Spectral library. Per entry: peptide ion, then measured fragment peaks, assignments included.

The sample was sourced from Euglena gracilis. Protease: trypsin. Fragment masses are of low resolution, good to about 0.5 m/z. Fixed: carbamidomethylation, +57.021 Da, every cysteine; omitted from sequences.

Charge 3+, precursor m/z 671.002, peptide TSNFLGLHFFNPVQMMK
BEGIN PEAKS
300.0 (11.47%)
303.1 (11.40%)
303.1 (16.33%) = b3
349.1 (8.42%)
383.2 (10.13%)
405.2 (14.39%)
409.2 (21.86%) = y3
423.2 (10.37%)
439.0 (8.42%)
439.2 (8.99%)
471.6 (8.50%)
482.9 (9.69%)
511.9 (9.96%)
535.3 (10.72%) = a5
537.3 (8.86%) = y4
563.3 (12.34%) = b5
564.3 (8.67%)
568.3 (11.44%)
571.2 (8.67%) = y9 2+
602.3 (8.48%) = b6-H2O
606.0 (10.83%)
613.2 (9.69%)
640.8 (9.39%)
645.3 (9.10%)
651.0 (8.37%)
657.3 (9.18%)
665.0 (22.38%)
665.3 (8.56%)
665.3 (14.20%) = parent-H2O 3+
665.6 (18.16%)
673.6 (11.40%)
682.4 (11.82%)
716.3 (14.69%)
724.8 (47.41%) = y12 2+
725.3 (36.18%)
725.8 (22.68%)
726.4 (11.58%)
733.4 (30.05%) = y6 or b7
734.3 (16.11%)
766.2 (8.61%)
781.4 (43.43%)
781.6 (8.86%)
781.9 (47.34%) = y13 2+
788.0 (9.75%)
848.4 (13.95%)
849.4 (13.55%)
854.9 (22.44%) = y14 2+
855.4 (11.26%)
855.9 (13.26%)
866.0 (10.23%)
903.4 (8.86%)
911.9 (92.04%)
912.4 (100.00%) = y15 2+
912.9 (38.87%)
913.0 (8.48%)
913.9 (12.23%)
947.0 (37.30%)
948.0 (11.12%)
951.9 (10.10%)
955.5 (18.01%) = y16 2+
956.0 (10.96%)
961.0 (12.59%)
961.4 (9.88%)
1141.6 (14.44%) = y9
END PEAKS
Estimated probability: 0.99